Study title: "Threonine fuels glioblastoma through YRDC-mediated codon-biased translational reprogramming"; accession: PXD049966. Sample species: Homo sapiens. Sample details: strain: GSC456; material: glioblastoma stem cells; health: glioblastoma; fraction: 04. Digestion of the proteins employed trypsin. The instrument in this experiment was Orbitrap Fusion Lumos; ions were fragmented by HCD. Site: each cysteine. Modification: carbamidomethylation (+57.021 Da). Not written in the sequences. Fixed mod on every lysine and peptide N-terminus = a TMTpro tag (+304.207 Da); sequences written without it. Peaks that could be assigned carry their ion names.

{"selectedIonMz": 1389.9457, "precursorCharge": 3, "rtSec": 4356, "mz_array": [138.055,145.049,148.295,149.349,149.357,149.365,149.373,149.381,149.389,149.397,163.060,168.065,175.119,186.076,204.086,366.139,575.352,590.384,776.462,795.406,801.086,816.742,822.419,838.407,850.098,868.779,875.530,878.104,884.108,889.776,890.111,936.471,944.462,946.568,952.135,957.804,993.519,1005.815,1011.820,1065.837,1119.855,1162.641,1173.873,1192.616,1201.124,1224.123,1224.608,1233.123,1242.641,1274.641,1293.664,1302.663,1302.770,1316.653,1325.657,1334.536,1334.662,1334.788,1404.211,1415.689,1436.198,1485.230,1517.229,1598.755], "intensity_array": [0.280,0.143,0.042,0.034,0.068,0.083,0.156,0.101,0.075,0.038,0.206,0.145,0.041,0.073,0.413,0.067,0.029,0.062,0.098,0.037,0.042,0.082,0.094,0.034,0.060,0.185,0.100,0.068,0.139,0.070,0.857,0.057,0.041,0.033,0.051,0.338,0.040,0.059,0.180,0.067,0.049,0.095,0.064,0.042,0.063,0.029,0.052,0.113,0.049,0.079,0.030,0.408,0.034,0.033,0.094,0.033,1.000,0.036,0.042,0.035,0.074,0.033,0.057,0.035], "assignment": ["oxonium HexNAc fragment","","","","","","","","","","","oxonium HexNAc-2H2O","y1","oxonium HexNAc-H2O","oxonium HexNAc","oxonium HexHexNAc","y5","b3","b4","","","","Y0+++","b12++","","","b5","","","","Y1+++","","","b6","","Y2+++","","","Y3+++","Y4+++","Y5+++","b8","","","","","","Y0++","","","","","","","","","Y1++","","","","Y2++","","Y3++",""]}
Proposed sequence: TALWVATDHNM[Oxidation]DN[Glycan:HexNAc2Hex8]TSTVLR (fairly confident, 90%)
Chemical formula: C163[13C]7H276N30[15N]2O85S
Monoisotopic mass: 4166.8155 Da
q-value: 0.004
Source protein: Procollagen galactosyltransferase 1 (COLGALT1, Q8NBJ5)
Taxon: Homo sapiens
Order not fixed by the main ion series: T1-L3, T7-D8, H9-D12, N13-T14, S15-L18